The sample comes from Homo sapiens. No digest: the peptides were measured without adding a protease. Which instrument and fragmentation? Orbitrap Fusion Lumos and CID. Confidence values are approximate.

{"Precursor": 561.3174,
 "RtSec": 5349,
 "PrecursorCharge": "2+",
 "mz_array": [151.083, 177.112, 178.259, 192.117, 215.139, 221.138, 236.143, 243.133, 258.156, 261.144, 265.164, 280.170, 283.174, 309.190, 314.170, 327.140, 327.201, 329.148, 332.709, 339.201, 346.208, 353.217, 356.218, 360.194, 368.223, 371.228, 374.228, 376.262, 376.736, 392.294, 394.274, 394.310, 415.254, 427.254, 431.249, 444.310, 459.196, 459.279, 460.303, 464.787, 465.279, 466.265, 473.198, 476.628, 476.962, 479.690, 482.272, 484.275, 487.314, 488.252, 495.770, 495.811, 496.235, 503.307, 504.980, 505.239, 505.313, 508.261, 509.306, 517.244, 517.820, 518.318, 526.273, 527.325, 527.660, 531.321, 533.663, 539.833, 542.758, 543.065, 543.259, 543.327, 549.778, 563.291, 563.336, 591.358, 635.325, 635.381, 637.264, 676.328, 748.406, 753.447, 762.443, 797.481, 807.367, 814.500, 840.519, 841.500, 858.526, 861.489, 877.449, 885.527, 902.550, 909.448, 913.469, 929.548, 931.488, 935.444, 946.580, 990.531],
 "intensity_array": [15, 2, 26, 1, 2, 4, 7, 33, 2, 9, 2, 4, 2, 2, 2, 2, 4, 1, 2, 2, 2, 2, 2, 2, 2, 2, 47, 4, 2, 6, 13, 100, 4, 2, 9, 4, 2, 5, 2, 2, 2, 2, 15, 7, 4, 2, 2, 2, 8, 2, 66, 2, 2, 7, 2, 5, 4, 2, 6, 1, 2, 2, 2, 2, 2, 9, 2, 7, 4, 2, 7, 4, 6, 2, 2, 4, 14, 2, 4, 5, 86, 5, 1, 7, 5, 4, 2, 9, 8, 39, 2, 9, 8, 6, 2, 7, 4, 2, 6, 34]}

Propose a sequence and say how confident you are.
IVM[+15.9949]QFILEL
Posterior probability: 0.99

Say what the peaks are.
243.133 [y2-H2O] | 261.144 [y2] | 356.218 [y3-H2O] | 360.194 [b3] | 374.228 [y3] | 487.314 [y4] | 488.252 [b4] | 635.325 [b5] | 748.406 [b6] | 762.443 [y6] | 861.489 [b7] | 990.531 [b8]

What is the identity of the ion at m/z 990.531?
mz=990.531; ion=b8; description=the first 8 residues (IVMQFILE), charge 1+

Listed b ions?
b3, b4, b5, b6, b7 and b8.